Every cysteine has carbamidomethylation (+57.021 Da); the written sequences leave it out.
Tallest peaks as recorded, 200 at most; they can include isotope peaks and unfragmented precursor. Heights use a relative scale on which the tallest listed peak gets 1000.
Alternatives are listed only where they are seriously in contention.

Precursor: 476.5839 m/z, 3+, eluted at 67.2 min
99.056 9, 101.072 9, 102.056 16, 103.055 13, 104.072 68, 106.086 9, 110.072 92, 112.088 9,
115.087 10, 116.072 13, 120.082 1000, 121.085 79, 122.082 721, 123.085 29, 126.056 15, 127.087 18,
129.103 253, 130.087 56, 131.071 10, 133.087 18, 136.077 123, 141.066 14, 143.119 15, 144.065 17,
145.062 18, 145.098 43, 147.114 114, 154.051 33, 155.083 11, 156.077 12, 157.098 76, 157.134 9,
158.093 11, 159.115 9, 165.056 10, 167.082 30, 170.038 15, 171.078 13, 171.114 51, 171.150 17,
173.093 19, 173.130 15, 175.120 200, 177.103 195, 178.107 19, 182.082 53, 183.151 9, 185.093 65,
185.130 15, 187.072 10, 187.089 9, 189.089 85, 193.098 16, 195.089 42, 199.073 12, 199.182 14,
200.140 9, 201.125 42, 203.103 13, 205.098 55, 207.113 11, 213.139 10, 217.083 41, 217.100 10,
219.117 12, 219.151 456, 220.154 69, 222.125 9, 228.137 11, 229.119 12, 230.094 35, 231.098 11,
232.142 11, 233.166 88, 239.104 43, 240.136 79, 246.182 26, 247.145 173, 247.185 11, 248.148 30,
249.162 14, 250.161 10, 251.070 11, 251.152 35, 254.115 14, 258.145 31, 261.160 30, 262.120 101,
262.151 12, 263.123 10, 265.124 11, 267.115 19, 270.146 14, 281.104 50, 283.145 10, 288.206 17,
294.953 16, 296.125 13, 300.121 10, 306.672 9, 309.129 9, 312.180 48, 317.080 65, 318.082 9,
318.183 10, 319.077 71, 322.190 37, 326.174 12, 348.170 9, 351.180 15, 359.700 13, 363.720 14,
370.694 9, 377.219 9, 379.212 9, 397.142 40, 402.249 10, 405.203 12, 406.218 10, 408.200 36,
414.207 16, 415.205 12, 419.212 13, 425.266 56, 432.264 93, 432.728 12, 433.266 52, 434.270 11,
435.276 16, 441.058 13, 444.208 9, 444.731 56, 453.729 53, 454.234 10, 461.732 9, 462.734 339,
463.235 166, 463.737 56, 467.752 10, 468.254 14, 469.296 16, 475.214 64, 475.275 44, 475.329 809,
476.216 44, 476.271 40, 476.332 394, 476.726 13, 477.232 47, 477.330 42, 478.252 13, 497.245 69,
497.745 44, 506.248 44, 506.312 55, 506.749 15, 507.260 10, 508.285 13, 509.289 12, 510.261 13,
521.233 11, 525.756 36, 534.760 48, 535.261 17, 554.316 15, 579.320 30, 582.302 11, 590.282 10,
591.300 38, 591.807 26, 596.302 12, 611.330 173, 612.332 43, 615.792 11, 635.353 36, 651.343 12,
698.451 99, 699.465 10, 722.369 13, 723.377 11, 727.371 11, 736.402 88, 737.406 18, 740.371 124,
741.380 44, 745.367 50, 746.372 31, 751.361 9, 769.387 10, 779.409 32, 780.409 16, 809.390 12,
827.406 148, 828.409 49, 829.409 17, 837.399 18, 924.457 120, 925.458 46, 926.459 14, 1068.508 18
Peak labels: 120.082 is imm. F | 219.151 is a2 | 462.734 is y8++ | 175.120 is y1 | 247.145 is b2 | 611.330 is y5 | 463.235 is y8++ M+1 | 827.406 is y7 | 740.371 is y6 | 924.457 is y8 | 110.072 is imm. H | 233.166 is internal-FL-CO | 189.089 is internal-SE-CO | 240.136 is internal-LGS-H2O | 121.085 is imm. F M+1 | 157.098 is internal-SP-CO | 497.245 is y9-H2O++ | 220.154 is a2 M+1 | 185.093 is internal-SP | 463.737 is y8++ M+2 | 425.266 is y3 | 453.729 is y8-H2O++ | 171.114 is internal-LG | 828.409 is y7 M+1 | 312.180 is y2 | 534.760 is y10++ | 925.458 is y8 M+1 | 506.248 is y9++ | 741.380 is y6 M+1 | 497.745 is y9-H2O++ M+1 | 612.332 is y5 M+1 | 217.083 is internal-SE | 591.300 is y11++ | 525.756 is y10-H2O++ | 251.152 is internal-LH | 258.145 is internal-LGS | 167.082 is internal-SP-H2O | 261.160 is internal-FL | 248.148 is b2 M+1 | 591.807 is y11++ M+1 | 1068.508 is y10 | 145.062 is internal-GS | 535.261 is y10++ M+1 | 829.409 is y7 M+2 | 414.207 is y7++ | 102.056 is imm. E | 143.119 is internal-LG-CO | 506.749 is y9++ M+1 | 926.459 is y8 M+2 | 722.369 is y6-H2O | 199.073 is internal-SE-H2O | 405.203 is y7-H2O++ | 809.390 is y7-H2O | 158.093 is y1-NH3 | 582.302 is y11-H2O++ | 723.377 is y6-H2O M+1 | 318.183 is internal-FLG | 187.072 is internal-EG | 213.139 is y3++ | 454.234 is y8-H2O++ M+1 | 112.088 is imm. R-NH3 | 370.694 is y6++
Putative IDs: {"VFLGSPSEGELHR": "secure"}
Chemical formula: C63H98N18O20
Precursor mass error: +6.6 ppm
Bonds covered: 10 of 12
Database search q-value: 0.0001

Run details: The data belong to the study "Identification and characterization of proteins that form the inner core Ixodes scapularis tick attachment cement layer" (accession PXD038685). Species listed for the study: Ixodes scapularis and Oryctolagus cuniculus. Recorded for this sample: extract: urea protein extract, trypsin digest. The digesting enzyme was trypsin. Which instrument? Q Exactive HF.